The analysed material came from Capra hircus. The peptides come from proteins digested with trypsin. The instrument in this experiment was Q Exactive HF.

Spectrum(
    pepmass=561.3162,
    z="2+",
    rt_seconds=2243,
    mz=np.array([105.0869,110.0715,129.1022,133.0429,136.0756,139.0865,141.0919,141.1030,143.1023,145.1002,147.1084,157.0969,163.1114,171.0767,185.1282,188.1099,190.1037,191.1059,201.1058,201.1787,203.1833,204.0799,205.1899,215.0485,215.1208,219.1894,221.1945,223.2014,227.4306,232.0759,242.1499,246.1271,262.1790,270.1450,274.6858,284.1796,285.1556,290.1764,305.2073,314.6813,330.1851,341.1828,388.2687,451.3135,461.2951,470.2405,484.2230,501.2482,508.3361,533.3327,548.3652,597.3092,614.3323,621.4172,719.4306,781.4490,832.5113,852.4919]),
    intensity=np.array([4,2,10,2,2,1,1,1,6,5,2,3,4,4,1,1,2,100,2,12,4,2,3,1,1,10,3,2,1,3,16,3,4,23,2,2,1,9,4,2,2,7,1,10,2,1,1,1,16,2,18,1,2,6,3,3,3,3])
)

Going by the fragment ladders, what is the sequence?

The neutral mass is 1120.618 Da for the 2+ precursor at m/z 561.3162.

The y series goes from the C-terminus, and its starting value is water plus a proton (19.018):
y1 451.3135: +432.2957 = K(+304.21)
y2 508.3361: +57.0226 = G
y3 621.4172: +113.0811 = L/I
y4 781.4490: +160.0318 = C(+57.02)
y5 852.4919: +71.0429 = A
Between the last y ion and the whole peptide (MH+): 269.13 = a stretch that the mass alone does not identify

b-ion series, N-terminus onward, starting at 1.007 (a proton):
b(n) 171.0767: +170.0694 = a stretch that the mass alone does not identify
b(n) 270.1450: +99.0683 = V
b(n) 341.1828: +71.0378 = A

Together the steps give (170.0694 Da)VAC[Carbamidomethyl]LGK[iTRAQ8plex], with each open stretch written as its mass. Any L could be I.

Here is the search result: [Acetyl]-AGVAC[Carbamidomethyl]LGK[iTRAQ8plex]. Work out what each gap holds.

[Acetyl]-AG weighs 170.069, for the gap of 170.0694.
Whole peptide: calculated 1120.622 Da, measured 1120.618.

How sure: near certain, 99%
Identified fragments: 133.04 [Imm-C(cam)], 171.08 [b(2)], 242.15 [a(3)], 270.15 [b(3)], 341.18 [b(4)], 451.31 [y(1)], 508.34 [y(2)], 621.42 [y(3)], 781.45 [y(4)], 852.49 [y(5)]